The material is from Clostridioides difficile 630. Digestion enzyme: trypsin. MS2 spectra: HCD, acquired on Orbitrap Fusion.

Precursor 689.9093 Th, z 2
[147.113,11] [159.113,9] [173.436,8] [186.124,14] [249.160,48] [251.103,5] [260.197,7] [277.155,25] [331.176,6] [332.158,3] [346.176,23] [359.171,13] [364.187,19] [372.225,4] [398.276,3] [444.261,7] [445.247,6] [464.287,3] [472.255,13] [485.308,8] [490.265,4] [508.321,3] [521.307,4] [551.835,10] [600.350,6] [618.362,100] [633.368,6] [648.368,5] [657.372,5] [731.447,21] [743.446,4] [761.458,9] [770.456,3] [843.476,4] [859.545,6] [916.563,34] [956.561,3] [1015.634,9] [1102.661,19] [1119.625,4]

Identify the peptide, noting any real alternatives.
LYSVGKIPGGFLK [confident, 99%]

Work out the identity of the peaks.
y_1 at 147.113, y_2 at 260.197, y_4 at 464.287, y_5 at 521.307, y_6 at 618.362, y_7 at 731.447, y_8 at 859.545, y_9 at 916.563, y_10 at 1015.634, y_10 2+ at 508.321, y_11 at 1102.661, y_11 2+ at 551.835, y_12 2+ at 633.368, b_2 at 277.155, b_3 at 364.187, b_6 at 648.368, b_7 at 761.458, b_11 at 1119.625, b_3-H2O at 346.176, b_4-H2O at 445.247, b_7-H2O at 743.446, b_7-H2O 2+ at 372.225, a_2 at 249.160, internal GK at 186.124, internal YS at 251.103, internal PGGF at 359.171, internal VGKI at 398.276, internal PGGFL at 472.255

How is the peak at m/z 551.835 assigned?
The peak at m/z 551.835 is assigned to y_11 2+, which represents the last 11 residues (SVGKIPGGFLK), charge 2+.